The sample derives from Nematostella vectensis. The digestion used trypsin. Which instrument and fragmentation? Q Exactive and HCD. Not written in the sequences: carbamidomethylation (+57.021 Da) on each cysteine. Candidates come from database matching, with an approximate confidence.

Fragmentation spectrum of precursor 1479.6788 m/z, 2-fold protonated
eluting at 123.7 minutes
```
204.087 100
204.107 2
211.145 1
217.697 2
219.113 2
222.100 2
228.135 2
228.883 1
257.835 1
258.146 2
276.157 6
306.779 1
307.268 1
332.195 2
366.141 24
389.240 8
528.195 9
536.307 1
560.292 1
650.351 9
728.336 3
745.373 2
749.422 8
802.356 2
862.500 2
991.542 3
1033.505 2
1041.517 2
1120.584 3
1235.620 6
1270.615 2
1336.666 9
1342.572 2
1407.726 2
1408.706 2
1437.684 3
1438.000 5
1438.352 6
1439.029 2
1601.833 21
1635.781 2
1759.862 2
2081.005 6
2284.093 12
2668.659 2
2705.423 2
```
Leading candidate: AFLNNNATDEEIVNFLEK with an N-glycan of about 876 Da, composition not settled, taking the precursor as the M+1 isotope peak - 0.90
Peaks accounted for: 276.157: y2 | 389.240: y3 | 536.307: y4 | 650.351: y5 | 749.422: y6 | 862.500: y7 | 991.542: y8 | 1120.584: y9 | 1235.620: y10 | 1336.666: y11 | 1407.726: y12 | 1635.781: y14 | 219.113: b2 | 332.195: b3 | 560.292: b5 | 745.373: b7 | 258.146: y2-H2O | 728.336: b7-NH3 | 204.087: oxonium HexNAc | 366.141: oxonium HexHexNAc | 528.195: oxonium Hex2HexNAc | 2081.005: Y0 | 2284.093: Y1 | 228.135: internal LN